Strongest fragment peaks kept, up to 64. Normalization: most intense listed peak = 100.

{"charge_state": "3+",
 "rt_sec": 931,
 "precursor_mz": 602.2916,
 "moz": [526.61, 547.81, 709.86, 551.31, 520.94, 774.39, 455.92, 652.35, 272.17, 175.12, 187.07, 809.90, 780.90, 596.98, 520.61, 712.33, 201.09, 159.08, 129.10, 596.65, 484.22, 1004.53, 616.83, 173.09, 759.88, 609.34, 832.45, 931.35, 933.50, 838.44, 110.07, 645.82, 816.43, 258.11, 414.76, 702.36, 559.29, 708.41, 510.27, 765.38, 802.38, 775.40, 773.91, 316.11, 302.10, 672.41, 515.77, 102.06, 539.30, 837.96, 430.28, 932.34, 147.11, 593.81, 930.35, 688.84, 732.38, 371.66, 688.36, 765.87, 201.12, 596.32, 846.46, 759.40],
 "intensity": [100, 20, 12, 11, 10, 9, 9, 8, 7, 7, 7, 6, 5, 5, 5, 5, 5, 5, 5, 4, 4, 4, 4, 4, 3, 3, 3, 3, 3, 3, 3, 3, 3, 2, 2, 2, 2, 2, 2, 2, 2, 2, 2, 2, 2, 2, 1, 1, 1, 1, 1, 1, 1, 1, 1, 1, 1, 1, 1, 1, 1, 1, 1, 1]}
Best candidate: DAAEDAMPSSTTVPTRR
Conf.: 99%
Modifications: none
Theoretical neutral mass: 1803.8421 Da
Explained intensity: 23%
Cleavages seen: 7 of 16
Residues whose order the peaks leave open: D1-A2, P8-R16
Marked peaks:
mz,ion
102.06,immonium E
159.08,a2
175.12,y1
187.07,b2
258.11,b3
316.11,int. AED
551.31,y10 2+
616.83,y11 2+
652.35,y12 2+
709.86,y13 2+
765.38,y14-H2O 2+
765.87,y14-NH3 2+
774.39,y14 2+
809.90,y15 2+

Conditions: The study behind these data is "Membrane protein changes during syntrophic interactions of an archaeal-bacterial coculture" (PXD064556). The study's record names Nitratidesulfovibrio vulgaris str. Hildenborough and Methanococcus maripaludis S2. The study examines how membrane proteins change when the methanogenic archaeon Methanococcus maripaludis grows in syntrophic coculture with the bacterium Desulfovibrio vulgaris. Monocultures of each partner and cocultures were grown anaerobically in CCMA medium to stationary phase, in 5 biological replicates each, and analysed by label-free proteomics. Sample conditions: material: whole cells; medium: CCMA medium, anaerobic, 37 °C; time: stationary phase. The digestion used trypsin. Measured on Orbitrap Exploris 480 (HCD).